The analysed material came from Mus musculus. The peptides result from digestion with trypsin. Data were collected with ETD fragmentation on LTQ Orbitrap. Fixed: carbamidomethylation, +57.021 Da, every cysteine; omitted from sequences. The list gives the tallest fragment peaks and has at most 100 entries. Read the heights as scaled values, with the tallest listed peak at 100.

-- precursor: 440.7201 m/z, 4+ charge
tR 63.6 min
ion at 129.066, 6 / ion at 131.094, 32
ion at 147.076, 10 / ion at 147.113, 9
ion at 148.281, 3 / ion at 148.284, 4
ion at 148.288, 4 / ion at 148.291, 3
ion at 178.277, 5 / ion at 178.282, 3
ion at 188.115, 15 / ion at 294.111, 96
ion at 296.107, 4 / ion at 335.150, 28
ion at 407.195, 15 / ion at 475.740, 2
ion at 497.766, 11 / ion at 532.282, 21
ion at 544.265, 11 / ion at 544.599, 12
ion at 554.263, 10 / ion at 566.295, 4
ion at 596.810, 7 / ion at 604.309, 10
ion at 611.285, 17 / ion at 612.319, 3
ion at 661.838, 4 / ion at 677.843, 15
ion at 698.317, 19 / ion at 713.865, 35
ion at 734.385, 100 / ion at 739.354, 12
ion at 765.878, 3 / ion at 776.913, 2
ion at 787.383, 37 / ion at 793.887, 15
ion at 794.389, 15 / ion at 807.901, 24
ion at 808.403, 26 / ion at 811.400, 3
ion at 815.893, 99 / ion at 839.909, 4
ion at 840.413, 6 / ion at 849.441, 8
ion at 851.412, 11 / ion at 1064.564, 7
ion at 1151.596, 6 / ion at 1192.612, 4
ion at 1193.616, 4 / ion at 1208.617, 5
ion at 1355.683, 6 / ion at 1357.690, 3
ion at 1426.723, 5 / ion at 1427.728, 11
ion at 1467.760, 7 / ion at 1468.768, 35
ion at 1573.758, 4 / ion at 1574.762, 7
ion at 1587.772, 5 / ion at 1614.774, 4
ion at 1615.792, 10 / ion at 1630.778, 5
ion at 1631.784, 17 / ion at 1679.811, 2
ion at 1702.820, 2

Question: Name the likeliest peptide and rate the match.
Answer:
- EM(+15.99)LFGSLARPGHPM(+15.99)GK - secure, 99%

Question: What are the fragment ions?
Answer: {"131.094": "z1", "147.076": "c1", "147.113": "y1", "188.115": "z2", "294.111": "c2", "335.150": "z3", "407.195": "c3", "475.740": "z9++", "532.282": "z10++", "544.265": "c15+++", "544.599": "c15+++ M+1", "554.263": "c4", "596.810": "c11++", "604.309": "z12++", "611.285": "c5", "677.843": "z13++", "698.317": "c6", "713.865": "c13++", "734.385": "z14++", "739.354": "y7", "787.383": "c14++", "807.901": "z15++", "808.403": "z15++ M+1", "811.400": "c7", "815.893": "c15++", "1064.564": "z10+H", "1151.596": "z11+H", "1192.612": "c11", "1193.616": "c11 M+1", "1208.617": "z12+H", "1355.683": "z13+H", "1426.723": "c13", "1467.760": "z14", "1468.768": "z14+H", "1573.758": "c14", "1574.762": "c14 M+1", "1630.778": "c15"}

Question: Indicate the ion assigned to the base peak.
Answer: m/z 734.385 is assigned as z14++, that is, the last 14 residues (LFGSLARPGHPMGK), charge 2+.